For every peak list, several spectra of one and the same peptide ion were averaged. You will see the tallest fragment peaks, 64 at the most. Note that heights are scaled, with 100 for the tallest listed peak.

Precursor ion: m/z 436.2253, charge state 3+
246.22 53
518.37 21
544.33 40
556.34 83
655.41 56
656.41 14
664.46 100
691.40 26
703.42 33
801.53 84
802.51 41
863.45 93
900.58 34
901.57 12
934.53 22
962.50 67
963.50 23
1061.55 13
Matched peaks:
mz,ion
246.22,y2 +VK
664.46,y6
801.53,y7 +H
900.58,y8 +V
962.50,b8
1061.55,b9 +V
934.53,a8
802.51,y7 isotope
901.57,y8 isotope
963.50,b8 isotope
Sequence: VC(cam)FVHFGDVVK
P(correct): 98%
Modified residues: carbamidomethylation on C2 | Calculated monoisotopic mass: 1305.6540 Da | Bonds covered: 5 of 10 | Order not shown by the fragments: V1-F3, F6-D8, V10-K11

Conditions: The sample originates from Zea mays. The experiment used HCD for fragmentation. Fragment m/z values are accurate only to about 0.5.